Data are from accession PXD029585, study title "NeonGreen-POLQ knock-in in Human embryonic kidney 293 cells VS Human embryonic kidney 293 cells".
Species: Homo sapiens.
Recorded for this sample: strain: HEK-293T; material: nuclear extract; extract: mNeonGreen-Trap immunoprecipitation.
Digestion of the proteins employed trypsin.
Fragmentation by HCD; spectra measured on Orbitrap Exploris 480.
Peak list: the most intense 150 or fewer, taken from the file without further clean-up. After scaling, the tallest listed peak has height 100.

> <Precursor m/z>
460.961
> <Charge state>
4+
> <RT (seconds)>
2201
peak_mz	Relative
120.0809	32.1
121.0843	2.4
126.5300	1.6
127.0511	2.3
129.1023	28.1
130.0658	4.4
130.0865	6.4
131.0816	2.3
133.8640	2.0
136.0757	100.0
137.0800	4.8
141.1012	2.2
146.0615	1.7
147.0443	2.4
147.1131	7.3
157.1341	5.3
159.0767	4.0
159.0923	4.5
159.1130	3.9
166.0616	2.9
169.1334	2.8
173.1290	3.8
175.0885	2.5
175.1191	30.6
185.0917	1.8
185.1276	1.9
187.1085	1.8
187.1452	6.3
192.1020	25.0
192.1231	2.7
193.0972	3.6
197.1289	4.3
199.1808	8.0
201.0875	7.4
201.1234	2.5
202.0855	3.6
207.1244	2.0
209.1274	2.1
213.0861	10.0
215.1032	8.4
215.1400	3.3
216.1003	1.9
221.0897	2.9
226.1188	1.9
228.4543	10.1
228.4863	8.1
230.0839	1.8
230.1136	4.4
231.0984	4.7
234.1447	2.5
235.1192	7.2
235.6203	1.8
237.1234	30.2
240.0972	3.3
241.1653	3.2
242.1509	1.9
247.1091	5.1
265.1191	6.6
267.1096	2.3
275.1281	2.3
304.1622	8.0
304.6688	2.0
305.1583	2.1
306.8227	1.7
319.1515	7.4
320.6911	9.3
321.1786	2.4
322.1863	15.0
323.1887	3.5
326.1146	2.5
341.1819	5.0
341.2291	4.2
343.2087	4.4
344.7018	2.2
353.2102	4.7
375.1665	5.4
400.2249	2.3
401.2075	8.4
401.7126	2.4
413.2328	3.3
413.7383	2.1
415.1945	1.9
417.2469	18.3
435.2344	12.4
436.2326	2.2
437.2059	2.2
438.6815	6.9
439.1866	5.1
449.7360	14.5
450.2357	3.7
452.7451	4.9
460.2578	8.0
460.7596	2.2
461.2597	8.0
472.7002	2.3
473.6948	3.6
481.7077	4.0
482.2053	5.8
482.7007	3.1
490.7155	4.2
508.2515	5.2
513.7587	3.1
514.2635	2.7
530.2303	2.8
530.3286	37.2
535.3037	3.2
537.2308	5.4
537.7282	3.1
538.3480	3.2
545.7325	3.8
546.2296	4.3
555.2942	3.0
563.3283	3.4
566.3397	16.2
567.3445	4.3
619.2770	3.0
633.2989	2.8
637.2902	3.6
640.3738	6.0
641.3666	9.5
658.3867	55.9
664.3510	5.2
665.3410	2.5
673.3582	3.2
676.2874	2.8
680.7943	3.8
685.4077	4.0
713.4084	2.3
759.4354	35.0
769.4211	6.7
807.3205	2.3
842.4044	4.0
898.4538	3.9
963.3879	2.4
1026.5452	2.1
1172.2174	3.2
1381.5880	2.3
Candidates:
- SGDHLHNDSQIEADFR [0.90]
PTMs: none | Monoisotopic mass: 1839.8136 Da | Bond coverage: 8 of 15 | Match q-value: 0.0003 | Protein: DNA topoisomerase 1 (TOP1, P11387) | Observed mass: 1839.815 Da | Order not fixed by the main ion series: S1-D8
Fragment matches: 120.0809 (imm. F), 121.0843 (imm. F M+1), 127.0511 (b2-H2O), 175.1191 (y1), 305.1583 (y2-NH3), 319.1515 (y5(2+)), 322.1863 (y2), 323.1887 (y2 M+1), 437.2059 (y3), 438.6815 (b8(2+)), 439.1866 (b8(2+) M+1), 473.6948 (b9-NH3(2+)), 482.2053 (b9(2+)), 508.2515 (y4), 537.2308 (b10-H2O(2+)), 537.7282 (b10-H2O(2+) M+1), 546.2296 (b10(2+)), 619.2770 (y5-H2O), 637.2902 (y5), 963.3879 (b9)